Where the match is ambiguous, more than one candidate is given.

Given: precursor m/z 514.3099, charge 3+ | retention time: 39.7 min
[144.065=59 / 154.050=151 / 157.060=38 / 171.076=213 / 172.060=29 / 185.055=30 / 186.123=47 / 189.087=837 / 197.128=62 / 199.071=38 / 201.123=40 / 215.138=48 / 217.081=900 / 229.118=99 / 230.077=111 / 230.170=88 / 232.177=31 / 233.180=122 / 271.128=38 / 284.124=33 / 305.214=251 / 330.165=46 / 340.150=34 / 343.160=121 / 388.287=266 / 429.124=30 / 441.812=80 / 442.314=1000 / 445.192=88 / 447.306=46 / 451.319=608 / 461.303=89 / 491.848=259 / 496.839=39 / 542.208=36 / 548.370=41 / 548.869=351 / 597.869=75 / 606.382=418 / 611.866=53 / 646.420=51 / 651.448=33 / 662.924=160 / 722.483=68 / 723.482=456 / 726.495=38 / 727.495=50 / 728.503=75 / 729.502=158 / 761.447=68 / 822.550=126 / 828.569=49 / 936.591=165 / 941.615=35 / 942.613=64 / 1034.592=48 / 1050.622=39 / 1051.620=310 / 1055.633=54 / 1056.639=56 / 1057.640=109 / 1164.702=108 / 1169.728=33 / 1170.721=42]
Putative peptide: SEIDNVK[TMTpro]K[TMTpro]
Reliability: very high, 99%
Runners-up: n/a
Molecular formula: C55[13C]14H119N13[15N]4O21
Theoretical neutral mass: 1539.9118 Da
Protein: Keratin, type II cytoskeletal 1 (KRT1, P04264)
Protein positions: 410-417
Fragment ions:
[144.065=59 ? / 154.050=151 ? / 157.060=38 ? / 171.076=213 ? / 172.060=29 ? / 185.055=30 ? / 186.123=47 ? / 189.087=837 a2 / 197.128=62 ? / 199.071=38 b2-H2O / 201.123=40 internal ID-CO / 215.138=48 ? / 217.081=900 b2 / 229.118=99 internal ID / 230.077=111 internal DN / 230.170=88 ? / 232.177=31 ? / 233.180=122 ? / 271.128=38 ? / 284.124=33 ? / 305.214=251 intact tag / 330.165=46 b3 / 340.150=34 ? / 343.160=121 internal IDN / 388.287=266 ? / 429.124=30 ? / 441.812=80 ? / 442.314=1000 y2 2+ / 445.192=88 b4 / 447.306=46 ? / 451.319=608 y1 / 461.303=89 ? / 491.848=259 y3 2+ / 496.839=39 ? / 542.208=36 b5-NH3 / 548.370=41 ? / 548.869=351 y4 2+ / 597.869=75 y5-NH3 2+ / 606.382=418 y5 2+ / 611.866=53 ? / 646.420=51 internal NVK[TMTpro] / 651.448=33 ? / 662.924=160 y6 2+ / 722.483=68 ? / 723.482=456 ? / 726.495=38 ? / 727.495=50 ? / 728.503=75 ? / 729.502=158 ? / 761.447=68 internal DNVK[TMTpro] / 822.550=126 ? / 828.569=49 ? / 936.591=165 ? / 941.615=35 ? / 942.613=64 ? / 1034.592=48 ? / 1050.622=39 ? / 1051.620=310 ? / 1055.633=54 ? / 1056.639=56 ? / 1057.640=109 ? / 1164.702=108 ? / 1169.728=33 ? / 1170.721=42 ?]

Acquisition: The analysed material came from Homo sapiens. Enzyme used for proteolysis: trypsin. Fragmentation by HCD; spectra measured on Orbitrap Exploris 480.